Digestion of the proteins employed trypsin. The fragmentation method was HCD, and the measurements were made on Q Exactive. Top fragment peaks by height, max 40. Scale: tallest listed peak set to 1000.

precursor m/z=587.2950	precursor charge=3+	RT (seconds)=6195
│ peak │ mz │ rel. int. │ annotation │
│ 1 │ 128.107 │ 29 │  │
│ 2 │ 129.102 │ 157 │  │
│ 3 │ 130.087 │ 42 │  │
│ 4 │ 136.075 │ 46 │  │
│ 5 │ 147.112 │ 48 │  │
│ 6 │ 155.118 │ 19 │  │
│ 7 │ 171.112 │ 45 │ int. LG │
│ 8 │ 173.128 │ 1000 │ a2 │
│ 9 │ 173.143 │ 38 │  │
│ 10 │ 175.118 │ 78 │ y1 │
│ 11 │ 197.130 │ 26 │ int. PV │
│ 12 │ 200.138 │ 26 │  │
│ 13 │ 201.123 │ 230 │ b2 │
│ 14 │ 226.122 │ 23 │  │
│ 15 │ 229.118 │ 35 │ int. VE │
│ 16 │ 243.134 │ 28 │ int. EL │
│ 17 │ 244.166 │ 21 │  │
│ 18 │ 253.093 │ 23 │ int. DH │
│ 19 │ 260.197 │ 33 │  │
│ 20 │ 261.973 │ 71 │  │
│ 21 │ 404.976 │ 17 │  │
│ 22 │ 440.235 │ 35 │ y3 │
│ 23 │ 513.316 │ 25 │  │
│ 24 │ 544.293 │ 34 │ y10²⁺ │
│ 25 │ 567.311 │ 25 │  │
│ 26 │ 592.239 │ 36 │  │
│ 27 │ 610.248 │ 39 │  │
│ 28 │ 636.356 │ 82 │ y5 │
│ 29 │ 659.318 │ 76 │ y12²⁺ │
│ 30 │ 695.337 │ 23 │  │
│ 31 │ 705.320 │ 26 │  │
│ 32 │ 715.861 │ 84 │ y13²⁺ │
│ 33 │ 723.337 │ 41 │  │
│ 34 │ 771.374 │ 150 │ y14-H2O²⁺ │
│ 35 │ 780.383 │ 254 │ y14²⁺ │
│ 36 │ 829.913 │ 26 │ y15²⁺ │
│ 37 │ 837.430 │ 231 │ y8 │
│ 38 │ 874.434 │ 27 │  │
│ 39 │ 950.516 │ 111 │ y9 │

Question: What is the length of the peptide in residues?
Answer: 16 residues.

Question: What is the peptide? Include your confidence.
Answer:
* TVELDDHLGGSPVQHR (99%)